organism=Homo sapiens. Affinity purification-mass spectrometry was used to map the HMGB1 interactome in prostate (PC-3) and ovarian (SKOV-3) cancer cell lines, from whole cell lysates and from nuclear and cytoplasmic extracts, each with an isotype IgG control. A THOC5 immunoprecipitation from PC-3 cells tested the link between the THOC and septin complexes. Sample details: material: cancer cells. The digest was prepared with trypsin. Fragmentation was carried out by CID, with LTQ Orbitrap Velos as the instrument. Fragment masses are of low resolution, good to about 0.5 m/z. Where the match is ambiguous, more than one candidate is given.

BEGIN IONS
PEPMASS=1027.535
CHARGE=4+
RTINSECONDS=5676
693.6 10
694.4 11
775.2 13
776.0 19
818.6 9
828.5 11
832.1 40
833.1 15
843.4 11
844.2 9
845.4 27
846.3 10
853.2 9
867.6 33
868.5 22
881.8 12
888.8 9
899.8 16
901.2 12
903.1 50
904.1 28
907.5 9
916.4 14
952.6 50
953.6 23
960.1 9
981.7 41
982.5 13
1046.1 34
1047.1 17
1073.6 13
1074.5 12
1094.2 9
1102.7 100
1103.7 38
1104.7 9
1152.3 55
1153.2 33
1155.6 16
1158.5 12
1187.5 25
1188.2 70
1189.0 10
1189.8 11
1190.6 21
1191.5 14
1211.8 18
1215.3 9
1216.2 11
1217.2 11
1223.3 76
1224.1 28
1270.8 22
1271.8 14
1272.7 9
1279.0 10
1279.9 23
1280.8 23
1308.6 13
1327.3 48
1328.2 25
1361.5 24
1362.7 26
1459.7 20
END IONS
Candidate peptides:
#1 KGNYSERVGAGAPVYLAAVLEYLTAEILELAGNAARDNK | 90%
Modifications: none
Elemental formula: C182H292N50O58
Cleavages seen: 14 of 38
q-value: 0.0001
Measured neutral mass: 4106.111 Da
Assignments:
| m/z | ion |
|---|---|
| 832.1 | b16²⁺ |
| 845.4 | y8 |
| 846.3 | y8 M+1 |
| 867.6 | b17²⁺ |
| 903.1 | b18²⁺ |
| 916.4 | y9 |
| 952.6 | b19²⁺ |
| 981.7 | y18²⁺ |
| 1046.1 | y19²⁺ |
| 1073.6 | b21²⁺ |
| 1102.7 | y20²⁺ |
| 1152.3 | y21²⁺ |
| 1158.5 | y11 |
| 1190.6 | b12 |
| 1191.5 | b12 M+1 |
| 1211.8 | b23²⁺ |
| 1223.3 | y23²⁺ |
| 1279.9 | y24²⁺ |
| 1327.3 | y38³⁺ |
| 1361.5 | y25²⁺ |
| 1459.7 | y27²⁺ |